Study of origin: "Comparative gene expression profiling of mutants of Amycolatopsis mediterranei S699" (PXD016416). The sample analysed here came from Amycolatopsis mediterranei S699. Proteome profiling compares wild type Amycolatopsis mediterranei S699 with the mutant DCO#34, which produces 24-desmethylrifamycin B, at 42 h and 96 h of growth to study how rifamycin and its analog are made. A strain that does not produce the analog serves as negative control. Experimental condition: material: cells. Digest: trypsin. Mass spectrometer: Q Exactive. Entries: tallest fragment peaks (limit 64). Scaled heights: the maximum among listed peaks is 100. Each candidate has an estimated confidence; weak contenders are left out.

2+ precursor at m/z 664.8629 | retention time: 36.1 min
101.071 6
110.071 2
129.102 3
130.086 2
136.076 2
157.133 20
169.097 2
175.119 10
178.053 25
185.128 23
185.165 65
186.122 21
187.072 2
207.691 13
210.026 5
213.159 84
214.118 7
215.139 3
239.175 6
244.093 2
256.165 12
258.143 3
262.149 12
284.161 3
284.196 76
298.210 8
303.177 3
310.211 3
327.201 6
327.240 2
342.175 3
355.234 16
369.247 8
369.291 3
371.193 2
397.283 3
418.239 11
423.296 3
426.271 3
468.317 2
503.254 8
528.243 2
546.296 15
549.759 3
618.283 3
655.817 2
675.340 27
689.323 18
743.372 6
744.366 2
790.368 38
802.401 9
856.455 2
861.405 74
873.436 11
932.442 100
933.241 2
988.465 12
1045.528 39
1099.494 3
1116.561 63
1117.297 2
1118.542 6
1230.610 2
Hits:
  VLALAADEQGVSR - almost certain, 99%
Modifications: none | Chemical formula: C56H97N17O20 | Theoretical neutral mass: 1327.7096 Da | Bonds covered: 10 of 12 | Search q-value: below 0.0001 | Protein match: tRNA pseudouridine synthase B (truB, A0A9R0P296) | Protein's organism: Amycolatopsis mediterranei
Explained peaks: 175.12 is y1, 262.15 is y2, 418.24 is y4, 546.30 is y5, 675.34 is y6, 790.37 is y7, 861.41 is y8, 932.44 is y9, 1045.53 is y10, 1116.56 is y11, 213.16 is b2, 284.20 is b3, 397.28 is b4, 468.32 is b5, 185.17 is a2, 157.13 is internal LA-CO, 185.13 is internal LA, 187.07 is internal AD, 256.17 is internal ALA, 298.21 is internal LAL, 327.20 is internal ALAA, 369.25 is internal LALA, 371.19 is internal LAAD, 101.07 is immonium Q
Probable second peptide in the scan: NVQDAIADAEQR [z=2] - 214.12 is b2, 303.18 is y2, 342.18 is b3, 503.25 is y4, 528.24 is b5, 618.28 is y5, 689.32 is y6, 802.40 is y7, 873.44 is y8, 988.47 is y9